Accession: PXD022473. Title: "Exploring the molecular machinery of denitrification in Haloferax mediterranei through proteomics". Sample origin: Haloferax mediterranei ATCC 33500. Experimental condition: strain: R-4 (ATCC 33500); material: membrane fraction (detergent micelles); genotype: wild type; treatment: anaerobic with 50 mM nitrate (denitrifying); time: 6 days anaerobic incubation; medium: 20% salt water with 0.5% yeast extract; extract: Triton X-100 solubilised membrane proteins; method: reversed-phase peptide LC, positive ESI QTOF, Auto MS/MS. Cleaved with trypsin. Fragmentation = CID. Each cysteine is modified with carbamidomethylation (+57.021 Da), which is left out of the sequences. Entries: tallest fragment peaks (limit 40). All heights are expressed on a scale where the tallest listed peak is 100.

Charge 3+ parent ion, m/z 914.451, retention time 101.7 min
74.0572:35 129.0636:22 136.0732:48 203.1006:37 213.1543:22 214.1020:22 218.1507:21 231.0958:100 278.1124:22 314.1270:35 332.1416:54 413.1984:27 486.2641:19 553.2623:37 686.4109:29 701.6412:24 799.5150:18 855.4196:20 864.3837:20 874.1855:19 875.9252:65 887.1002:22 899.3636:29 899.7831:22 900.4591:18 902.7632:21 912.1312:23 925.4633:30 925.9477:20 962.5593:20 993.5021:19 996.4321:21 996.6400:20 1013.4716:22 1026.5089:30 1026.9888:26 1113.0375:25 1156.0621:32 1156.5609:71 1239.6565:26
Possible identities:
- TETVSATTTVPNDYNYYIDAVLLR and a sodium ion in place of a proton (+21.982 Da), position not fixed by the fragments | 0.40
Assigned peaks:
136.0732 → immonium Y
203.1006 → a2+
231.0958 → b2+
278.1124 → int(YN)
332.1416 → b3+
413.1984 → b4-H2O+
686.4109 → y6+
799.5150 → y7+
875.9252 → y14++
925.4633 → y15++
962.5593 → y8+
1026.5089 → y17++
1156.0621 → y20++
1156.5609 → y20++ M+1
1239.6565 → y10+